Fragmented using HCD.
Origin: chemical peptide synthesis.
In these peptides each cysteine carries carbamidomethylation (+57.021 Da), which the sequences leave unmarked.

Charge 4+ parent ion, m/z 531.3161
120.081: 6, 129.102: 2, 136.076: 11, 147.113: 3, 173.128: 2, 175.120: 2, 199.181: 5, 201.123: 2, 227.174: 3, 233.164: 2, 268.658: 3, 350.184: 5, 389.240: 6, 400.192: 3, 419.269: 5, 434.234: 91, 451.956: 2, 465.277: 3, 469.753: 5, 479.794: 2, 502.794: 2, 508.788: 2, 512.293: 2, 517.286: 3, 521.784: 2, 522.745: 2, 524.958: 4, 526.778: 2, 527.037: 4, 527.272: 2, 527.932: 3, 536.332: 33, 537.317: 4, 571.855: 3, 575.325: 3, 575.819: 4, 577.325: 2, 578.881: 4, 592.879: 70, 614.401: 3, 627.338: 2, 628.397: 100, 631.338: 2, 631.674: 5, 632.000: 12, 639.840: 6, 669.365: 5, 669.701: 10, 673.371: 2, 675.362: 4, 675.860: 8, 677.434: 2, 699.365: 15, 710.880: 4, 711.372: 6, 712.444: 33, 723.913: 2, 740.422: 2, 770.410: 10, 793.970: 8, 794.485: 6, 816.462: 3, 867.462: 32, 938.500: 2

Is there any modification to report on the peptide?
No, nothing to report.

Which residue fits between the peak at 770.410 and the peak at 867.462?
Delta = 97.052; match: proline (P) (residue mass 97.053).

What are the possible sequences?
LLEHVRLPLLAPAYFLEK [confident]

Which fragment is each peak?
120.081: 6 Imm-F, 129.102: 2 y1-H2O, 136.076: 11 Imm-Y, 147.113: 3 y1, 173.128: 2 n/a, 175.120: 2 n/a, 199.181: 5 a2, 201.123: 2 n/a, 227.174: 3 b2, 233.164: 2 n/a, 268.658: 3 y4^2, 350.184: 5 y5^2, 389.240: 6 y3, 400.192: 3 n/a, 419.269: 5 b11^3, 434.234: 91 y7^2, 451.956: 2 n/a, 465.277: 3 n/a, 469.753: 5 y8^2, 479.794: 2 b8^2, 502.794: 2 n/a, 508.788: 2 n/a, 512.293: 2 n/a, 517.286: 3 y9-H2O^2, 521.784: 2 n/a, 522.745: 2 n/a, 524.958: 4 n/a, 526.778: 2 n/a, 527.037: 4 n/a, 527.272: 2 n/a, 527.932: 3 n/a, 536.332: 33 b9^2, 537.317: 4 n/a, 571.855: 3 n/a, 575.325: 3 n/a, 575.819: 4 n/a, 577.325: 2 n/a, 578.881: 4 n/a, 592.879: 70 b10^2, 614.401: 3 n/a, 627.338: 2 n/a, 628.397: 100 b11^2, 631.338: 2 n/a, 631.674: 5 n/a, 632.000: 12 n/a, 639.840: 6 n/a, 669.365: 5 n/a, 669.701: 10 n/a, 673.371: 2 n/a, 675.362: 4 n/a, 675.860: 8 n/a, 677.434: 2 n/a, 699.365: 15 y5, 710.880: 4 n/a, 711.372: 6 n/a, 712.444: 33 b13^2, 723.913: 2 n/a, 740.422: 2 n/a, 770.410: 10 y6, 793.970: 8 b14^2, 794.485: 6 n/a, 816.462: 3 n/a, 867.462: 32 y7, 938.500: 2 y8

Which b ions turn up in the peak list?
b2, b8, b9, b10, b11, b13 and b14.

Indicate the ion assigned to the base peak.
m/z: 628.397 | Ion: b11^2 | Description: the first 11 residues (LLEHVRLPLLA), charge 2+